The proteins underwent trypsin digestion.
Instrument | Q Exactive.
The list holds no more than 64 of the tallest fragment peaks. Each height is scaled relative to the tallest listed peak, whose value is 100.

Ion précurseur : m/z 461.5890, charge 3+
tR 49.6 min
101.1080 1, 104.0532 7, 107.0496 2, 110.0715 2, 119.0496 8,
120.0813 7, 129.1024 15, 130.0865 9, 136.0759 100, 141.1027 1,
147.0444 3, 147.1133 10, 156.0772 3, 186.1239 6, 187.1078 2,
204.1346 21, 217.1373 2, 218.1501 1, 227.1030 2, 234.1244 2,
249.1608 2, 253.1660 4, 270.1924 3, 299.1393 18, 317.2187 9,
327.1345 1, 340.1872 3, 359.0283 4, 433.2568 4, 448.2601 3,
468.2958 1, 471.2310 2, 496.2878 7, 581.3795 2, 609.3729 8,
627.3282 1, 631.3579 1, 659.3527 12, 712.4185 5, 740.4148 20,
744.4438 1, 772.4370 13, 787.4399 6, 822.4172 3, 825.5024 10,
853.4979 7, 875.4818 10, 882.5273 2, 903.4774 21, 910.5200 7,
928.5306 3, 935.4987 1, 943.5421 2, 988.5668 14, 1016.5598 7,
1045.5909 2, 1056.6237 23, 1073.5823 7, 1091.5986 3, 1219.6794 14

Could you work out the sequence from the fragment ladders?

In neutral form, the 3+ precursor at m/z 461.5890 has a mass of 1381.745 Da.

In the y series, reading runs from the C-terminus and begins at water plus a proton (19.018):
y1 147.1133: +128.0955 = K
y2 204.1346: +57.0213 = G
y3 317.2187: +113.0841 = L/I
y4 448.2601: +131.0414 = M
y 787.4399: +339.1798 = unidentified residues
y 943.5421: +156.1022 = R
y 1056.6237: +113.0816 = L/I
y 1219.6794: +163.0557 = Y
What is left from the last y ion to MH+: 163.07 = Y

b-ion series, N-terminus onward, starting at 1.007 (a proton):
b2 327.1345: +326.1272 = perhaps Y + Y
b 822.4172: +495.2827 = unidentified residues
b 935.4987: +113.0815 = L/I

Given the precursor mass, the b ion at 822.4172 and the y ion at 787.4399 break bonds that are 226.10 apart: a gap (could be E + P, in either order)

Putting the steps together: YYLR<gap 226.10>LMLGK. This is not a full sequence. I and L are not distinguished.

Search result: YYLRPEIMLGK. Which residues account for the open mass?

PE weighs 226.095, for the gap of 226.10.
Its calculated mass is 1381.743 Da, and the precursor gives 1381.745.

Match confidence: 99%
Peak assignments:
Imm-Y 136.0759
y9 1056.6237
y2 204.1346
a2 299.1393
y1-H2O 129.1024
y10 1219.6794
y1 147.1133
y3 317.2187
y1-NH3 130.0865
Imm-M 104.0532
internal LRPE 496.2878
y2-H2O 186.1239
y7 787.4399
internal YLR 433.2568
b6 822.4172
y4 448.2601
internal PEI 340.1872
internal LR 270.1924
y2-NH3 187.1078
y8 943.5421
internal PEIM 471.2310
internal PE 227.1030
b2 327.1345
Imm-K 101.1080
b7 935.4987